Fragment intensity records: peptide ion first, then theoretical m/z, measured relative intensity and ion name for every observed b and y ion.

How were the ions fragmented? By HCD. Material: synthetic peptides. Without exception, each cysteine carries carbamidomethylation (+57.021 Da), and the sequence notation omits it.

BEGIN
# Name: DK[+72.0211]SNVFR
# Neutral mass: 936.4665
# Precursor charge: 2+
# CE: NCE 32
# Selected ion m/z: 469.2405
#Product m/z,abundance,label
175.119,144,y1
316.150,152,b2
322.187,170,y2
382.185,1,b6++
403.182,80,b3
411.727,39,y6++
421.256,65,y3
517.225,12,b4
535.299,173,y4
616.294,15,b5
622.331,1000,y5
822.447,6,y6
END

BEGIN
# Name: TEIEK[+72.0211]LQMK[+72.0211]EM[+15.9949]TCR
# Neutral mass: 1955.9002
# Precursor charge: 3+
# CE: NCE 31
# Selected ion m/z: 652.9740
#Product m/z,abundance,label
175.119,1000,y1
218.602,25,y3++
231.098,986,b2
344.182,632,b3
393.716,132,b6++
473.224,242,b4
586.249,70,y8++
623.323,20,b9++
673.340,352,b5
687.845,18,b10++
742.849,23,y10++
786.424,259,b6
811.886,41,b12++
914.483,103,b7
1045.523,88,b8
END

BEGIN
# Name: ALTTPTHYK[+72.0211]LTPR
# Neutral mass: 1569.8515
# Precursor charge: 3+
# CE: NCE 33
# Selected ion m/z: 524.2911
#Product m/z,abundance,label
175.119,52,y1
185.128,258,b2
272.172,138,y2
286.176,34,b3
343.713,9,y5++
373.219,111,y3
425.245,29,y6++
486.303,157,y4
493.775,457,y7++
544.298,164,y8++
592.825,1000,y9++
643.349,225,y10++
686.420,275,y5
693.872,204,y11++
698.877,121,b12++
750.414,13,y12++
849.483,458,y6
986.542,250,y7
1087.589,135,y8
1184.642,275,y9
END

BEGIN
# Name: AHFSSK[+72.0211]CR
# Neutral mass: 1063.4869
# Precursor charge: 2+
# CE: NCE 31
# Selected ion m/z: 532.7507
#Product m/z,abundance,label
175.119,136,y1
209.103,1000,b2
356.172,216,b3
365.680,10,b6++
443.204,24,b4
530.236,3,b5
730.352,12,b6
END

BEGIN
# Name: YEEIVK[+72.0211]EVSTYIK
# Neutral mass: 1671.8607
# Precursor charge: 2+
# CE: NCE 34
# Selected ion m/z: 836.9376
#Product m/z,abundance,label
147.113,134,y1
260.197,134,y2
293.113,1000,b2
422.156,882,b3
423.260,153,y3
520.287,31,y8++
524.308,193,y4
535.240,143,b4
569.821,21,y9++
611.340,324,y5
634.308,29,b5
710.408,245,y6
834.424,15,b6
839.451,407,y7
963.467,25,b7
1039.567,612,y8
1062.535,11,b8
1138.635,512,y9
1251.719,166,y10
1380.762,146,y11
1509.805,21,y12
END

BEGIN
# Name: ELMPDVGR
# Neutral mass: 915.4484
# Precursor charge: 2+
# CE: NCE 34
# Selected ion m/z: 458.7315
#Product m/z,abundance,label
175.119,765,y1
232.140,65,y2
243.134,316,b2
272.148,341,y5++
331.209,673,y3
446.236,306,y4
543.289,1000,y5
674.329,231,y6
787.413,407,y7
END

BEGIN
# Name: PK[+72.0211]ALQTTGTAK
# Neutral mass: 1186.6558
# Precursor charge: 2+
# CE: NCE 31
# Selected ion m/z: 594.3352
#Product m/z,abundance,label
147.113,267,y1
218.150,285,y2
298.176,809,b2
319.198,109,y3
356.205,24,b6++
369.213,471,b3
376.219,174,y4
406.729,6,b7++
435.240,31,b8++
477.267,131,y5
482.297,211,b4
485.764,25,b9++
545.809,99,y10++
578.314,226,y6
610.356,123,b5
706.373,232,y7
711.404,50,b6
812.451,20,b7
819.457,349,y8
869.473,10,b8
890.494,1000,y9
970.520,32,b9
1041.557,8,b10
1090.610,241,y10
END

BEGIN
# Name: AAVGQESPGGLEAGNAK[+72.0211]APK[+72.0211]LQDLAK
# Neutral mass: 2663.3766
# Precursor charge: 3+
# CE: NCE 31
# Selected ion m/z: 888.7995
#Product m/z,abundance,label
143.081,31,b2
147.113,246,y1
218.150,153,y2
242.150,130,b3
299.171,38,b4
331.234,26,y3
344.205,20,y6++
427.230,93,b5
444.263,50,y7++
446.261,246,y4
492.790,417,y8++
528.308,178,y9++
556.273,151,b6
574.320,136,y5
628.366,54,y10++
643.305,132,b7
663.885,5,y11++
687.404,154,y6
720.906,31,y12++
740.357,33,b8
797.379,36,b9
805.394,22,b17++
840.913,13,b18++
849.457,14,y15++
854.400,106,b10
887.520,94,y7
967.484,93,b11
984.572,1000,y8
1046.039,8,b21++
1055.063,11,y20++
1055.609,504,y9
1096.527,73,b12
1119.584,2,y21++
1167.564,58,b13
1167.582,58,b23++
1183.614,42,y22++
1224.585,41,b14
1255.726,194,y10
1259.643,6,b25++
1261.658,8,y24++
1326.763,79,y11
1338.628,21,b15
1409.666,199,b16
1497.827,8,y13
1609.782,19,b17
1680.819,12,b18
1697.907,10,y15
END

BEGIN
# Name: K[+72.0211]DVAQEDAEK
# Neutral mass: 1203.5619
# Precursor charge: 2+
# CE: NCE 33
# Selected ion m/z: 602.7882
#Product m/z,abundance,label
147.113,539,y1
276.155,193,y2
316.150,563,b2
347.193,140,y3
360.164,931,y6++
415.219,1000,b3
486.256,397,b4
614.314,690,b5
END

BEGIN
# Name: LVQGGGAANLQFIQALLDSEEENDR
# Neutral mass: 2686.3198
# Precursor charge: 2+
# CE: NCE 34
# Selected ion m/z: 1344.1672
#Product m/z,abundance,label
175.119,583,y1
341.218,145,b3
404.189,179,y3
455.261,99,b5
533.231,189,y4
583.320,99,b7
662.274,238,y5
768.400,113,b9
878.349,1000,y7
881.484,127,b10
993.376,539,y8
1106.460,410,y9
1219.544,485,y10
1290.581,301,y11
1418.639,340,y12
1531.724,307,y13
1678.792,274,y14
1806.850,190,y15
END

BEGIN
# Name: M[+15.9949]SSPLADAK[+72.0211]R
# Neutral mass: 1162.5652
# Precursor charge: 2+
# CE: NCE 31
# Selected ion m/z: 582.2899
#Product m/z,abundance,label
175.119,374,y1
235.075,745,b2
322.107,126,b3
373.214,9,y6++
375.235,21,y2
419.159,5,b4
421.740,228,y7++
446.272,189,y3
465.256,43,y8++
561.299,243,y4
632.336,293,y5
718.308,7,b7
745.420,144,y6
842.473,1000,y7
929.505,222,y8
989.461,6,b9
1016.537,78,y9
END

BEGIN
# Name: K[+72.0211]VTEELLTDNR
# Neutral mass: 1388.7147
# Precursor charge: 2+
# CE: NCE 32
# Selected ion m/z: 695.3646
#Product m/z,abundance,label
175.119,240,y1
289.162,334,y2
300.192,326,b2
330.166,44,b5++
366.206,3,y6++
401.239,138,b3
404.189,78,y3
443.250,35,b7++
495.249,15,y8++
505.237,209,y4
530.282,43,b4
618.321,216,y5
659.325,71,b5
731.405,165,y6
772.409,29,b6
860.447,251,y7
989.490,157,y8
1090.537,1000,y9
1189.606,125,y10
END